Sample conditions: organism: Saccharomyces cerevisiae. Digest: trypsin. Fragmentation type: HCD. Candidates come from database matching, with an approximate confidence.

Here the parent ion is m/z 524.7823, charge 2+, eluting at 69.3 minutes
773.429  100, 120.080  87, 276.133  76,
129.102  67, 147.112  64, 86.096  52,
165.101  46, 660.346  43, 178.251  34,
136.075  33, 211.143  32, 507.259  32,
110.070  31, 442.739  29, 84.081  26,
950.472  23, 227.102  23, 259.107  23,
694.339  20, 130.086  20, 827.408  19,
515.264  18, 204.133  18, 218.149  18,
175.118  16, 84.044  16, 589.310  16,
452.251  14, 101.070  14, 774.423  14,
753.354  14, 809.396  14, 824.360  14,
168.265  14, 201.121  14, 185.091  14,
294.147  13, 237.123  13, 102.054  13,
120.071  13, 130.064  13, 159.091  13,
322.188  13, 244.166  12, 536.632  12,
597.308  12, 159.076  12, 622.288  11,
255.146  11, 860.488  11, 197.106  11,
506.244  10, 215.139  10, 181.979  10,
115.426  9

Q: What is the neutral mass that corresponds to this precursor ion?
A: By the relation M = (m/z − 1.00728) × 2, M is 1047.550 Da.

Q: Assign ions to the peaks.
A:
147.112 y1 +K
218.149 y2 +A
452.251 y4 +SF
589.310 y5 +H
660.346 y6 +A
773.429 y7 +L
276.133 b2 +FQ
597.308 b5 +LAH
129.102 y1-H2O
130.086 y1-NH3
201.121 y2-NH3
442.739 y8-NH3 2+
259.107 b2-NH3
322.188 int LAH
84.044 imm(Q-NH3)
84.081 imm(K-NH3)
86.096 imm(L/I)
101.070 imm(Q)
110.070 imm(H)
120.080 imm(F)

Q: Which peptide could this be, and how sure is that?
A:
- FQLAHSFAK (high)

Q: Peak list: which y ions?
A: y1, y2, y4, y5, y6 and y7.

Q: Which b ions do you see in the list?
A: b2 and b5.

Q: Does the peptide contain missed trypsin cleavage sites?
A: None.

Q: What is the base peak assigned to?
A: m/z 773.429 is due to y7, that is, the last 7 residues (LAHSFAK), charge 1+.